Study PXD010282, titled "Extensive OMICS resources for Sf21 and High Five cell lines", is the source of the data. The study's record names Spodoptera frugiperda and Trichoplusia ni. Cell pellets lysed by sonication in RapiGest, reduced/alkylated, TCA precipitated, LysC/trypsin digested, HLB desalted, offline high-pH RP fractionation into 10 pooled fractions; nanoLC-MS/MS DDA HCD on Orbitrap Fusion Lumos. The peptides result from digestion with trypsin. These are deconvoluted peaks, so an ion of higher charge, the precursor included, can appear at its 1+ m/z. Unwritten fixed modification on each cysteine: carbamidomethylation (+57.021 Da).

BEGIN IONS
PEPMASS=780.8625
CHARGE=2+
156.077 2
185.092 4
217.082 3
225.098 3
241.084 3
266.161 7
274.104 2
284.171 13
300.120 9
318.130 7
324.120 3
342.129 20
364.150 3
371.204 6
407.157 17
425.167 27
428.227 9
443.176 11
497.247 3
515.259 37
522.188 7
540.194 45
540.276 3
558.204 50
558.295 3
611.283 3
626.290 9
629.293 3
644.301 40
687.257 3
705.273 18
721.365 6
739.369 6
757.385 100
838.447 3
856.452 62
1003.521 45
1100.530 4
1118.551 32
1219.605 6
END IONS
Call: (pyro)-QETTDFVLESGSHK
Assignment confidence: very high
Not ruled out: n/a
Modifications: cyclisation to pyroglutamate on the N-terminus
Formula: C67H101N17O26
Monoisotopic mass: 1559.7104 Da
Precursor error: +0.1 ppm
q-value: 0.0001
From protein: TD and POZ domain-containing protein 5-like (LOC113494595, A0A7E5VKI1)
Observed mass: 1559.710 Da
Annotated peaks: y2 = 284.171; y3 = 371.204; y4 = 428.227; y5 = 515.259; y6 = 644.301; y7 = 757.385; y8 = 856.452; y9 = 1003.521; y10 = 1118.551; y11 = 1219.605; b2 = 241.084; b3 = 342.129; b4 = 443.176; b5 = 558.204; b6 = 705.273; y2-H2O = 266.161; y5-H2O = 497.247; y6-H2O = 626.290; y7-H2O = 739.369; y8-H2O = 838.447; y10-H2O = 1100.530; b3-H2O = 324.120; b4-H2O = 425.167; b5-H2O = 540.194; b6-H2O = 687.257; int TD = 217.082; int SH = 225.098; int ESG = 274.104; int TTD-H2O = 300.120; int TTD = 318.130; int TDF = 364.150